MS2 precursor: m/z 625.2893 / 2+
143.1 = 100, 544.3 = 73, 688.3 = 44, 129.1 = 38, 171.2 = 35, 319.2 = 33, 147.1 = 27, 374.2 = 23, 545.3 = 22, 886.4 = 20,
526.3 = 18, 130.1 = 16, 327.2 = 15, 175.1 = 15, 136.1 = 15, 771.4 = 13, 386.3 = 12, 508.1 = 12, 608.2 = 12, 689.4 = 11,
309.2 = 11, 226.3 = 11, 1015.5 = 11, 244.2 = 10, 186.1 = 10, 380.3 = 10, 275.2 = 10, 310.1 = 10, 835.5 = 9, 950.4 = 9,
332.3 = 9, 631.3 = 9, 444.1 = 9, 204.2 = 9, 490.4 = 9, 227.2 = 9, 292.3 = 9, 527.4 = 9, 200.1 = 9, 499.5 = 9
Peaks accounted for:
m/z 129.1: y1-H2O
m/z 143.1: a2
m/z 147.1: y1
m/z 171.2: b2
m/z 200.1: y2-H2O
m/z 319.2: y3
m/z 526.3: y5-H2O
m/z 544.3: y5
m/z 545.3: y5 13C
m/z 631.3: y6
m/z 688.3: y7
m/z 689.4: y7 13C
m/z 835.5: y8
m/z 950.4: y9
m/z 1015.5: b10-NH3
Peptide matches:
1. AVEDM(+15.99)GSPQTAK (very high, 99%)
Molecular formula: C50H84N14O21S; Theoretical neutral mass: 1248.5656 Da; Backbone bonds with an ion: 8 of 11; Protein: Clustered mitochondria protein homolog (Cluh, Q5SW19); Location: 1294-1305; Taxon: Mus musculus; Measured neutral mass: 1248.564 Da

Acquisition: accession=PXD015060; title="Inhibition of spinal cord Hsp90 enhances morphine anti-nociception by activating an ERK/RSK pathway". The sample was prepared from Mus musculus. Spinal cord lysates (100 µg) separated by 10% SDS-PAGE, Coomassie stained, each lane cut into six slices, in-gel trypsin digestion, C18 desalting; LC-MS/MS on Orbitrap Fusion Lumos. Sample conditions: material: spinal cord lysate; extract: SDS-PAGE gel slice, in-gel trypsin digest. Instrument = Orbitrap Fusion Lumos. Low-resolution MS/MS; allow 0.5 m/z on fragment masses.